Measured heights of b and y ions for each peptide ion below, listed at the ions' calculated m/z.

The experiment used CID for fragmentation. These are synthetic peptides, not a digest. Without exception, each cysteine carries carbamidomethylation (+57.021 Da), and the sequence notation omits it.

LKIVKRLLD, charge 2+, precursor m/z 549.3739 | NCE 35
peak 227.673 I=1 (b4++)
peak 242.186 I=15 (b2)
peak 247.129 I=1 (y2)
peak 322.708 I=1 (y5++)
peak 355.270 I=11 (b3)
peak 369.771 I=7 (b6++)
peak 426.313 I=13 (b7++)
peak 428.784 I=20 (y7++)
peak 454.339 I=8 (b4)
peak 482.855 I=100 (b8++)
peak 492.832 I=28 (y8++)
peak 516.314 I=14 (y4)
peak 582.434 I=2 (b5)
peak 644.409 I=22 (y5)
peak 738.535 I=4 (b6)
peak 743.477 I=41 (y6)
peak 851.619 I=3 (b7)
peak 856.561 I=66 (y7)

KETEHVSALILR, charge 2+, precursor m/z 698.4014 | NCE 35
peak 258.145 I=5 (b2)
peak 288.203 I=6 (y2)
peak 359.193 I=4 (b3)
peak 362.685 I=2 (b6++)
peak 386.258 I=1 (y7++)
peak 401.287 I=7 (y3)
peak 406.201 I=1 (b7++)
peak 441.719 I=1 (b8++)
peak 454.787 I=15 (y8++)
peak 488.235 I=9 (b4)
peak 498.261 I=4 (b9++)
peak 514.371 I=10 (y4)
peak 519.309 I=3 (y9++)
peak 554.803 I=5 (b10++)
peak 569.833 I=20 (y10++)
peak 585.408 I=17 (y5)
peak 611.346 I=15 (b11++)
peak 625.294 I=63 (b5)
peak 634.354 I=72 (y11++)
peak 672.440 I=100 (y6)
peak 724.362 I=27 (b6)
peak 771.509 I=50 (y7)
peak 811.394 I=6 (b7)
peak 882.432 I=5 (b8)
peak 908.568 I=66 (y8)
peak 995.516 I=6 (b9)
peak 1037.610 I=16 (y9)
peak 1108.600 I=11 (b10)
peak 1138.658 I=30 (y10)
peak 1221.684 I=15 (b11)
peak 1267.700 I=61 (y11)

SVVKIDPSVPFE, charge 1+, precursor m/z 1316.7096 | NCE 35
peak 392.182 I=6 (y3)
peak 527.355 I=9 (b5)
peak 642.382 I=25 (b6)
peak 675.335 I=18 (y6)
peak 739.435 I=14 (b7)
peak 790.362 I=3 (y7)
peak 826.467 I=3 (b8)
peak 925.535 I=100 (b9)
peak 1022.588 I=1 (b10)
peak 1031.541 I=7 (y9)
peak 1130.609 I=5 (y10)
peak 1169.656 I=11 (b11)

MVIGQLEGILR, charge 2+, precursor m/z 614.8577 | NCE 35
peak 175.119 I=2 (y1)
peak 231.116 I=22 (b2)
peak 288.203 I=17 (y2)
peak 344.200 I=10 (b3)
peak 401.222 I=10 (b4)
peak 414.751 I=3 (y7++)
peak 443.261 I=2 (y8++)
peak 458.309 I=32 (y4)
peak 499.803 I=100 (y9++)
peak 529.280 I=14 (b5)
peak 549.338 I=9 (y10++)
peak 587.351 I=50 (y5)
peak 642.364 I=11 (b6)
peak 700.435 I=32 (y6)
peak 771.407 I=14 (b7)
peak 828.494 I=18 (y7)
peak 885.515 I=68 (y8)
peak 941.512 I=12 (b9)
peak 998.599 I=54 (y9)
peak 1054.597 I=9 (b10)
peak 1097.668 I=2 (y10)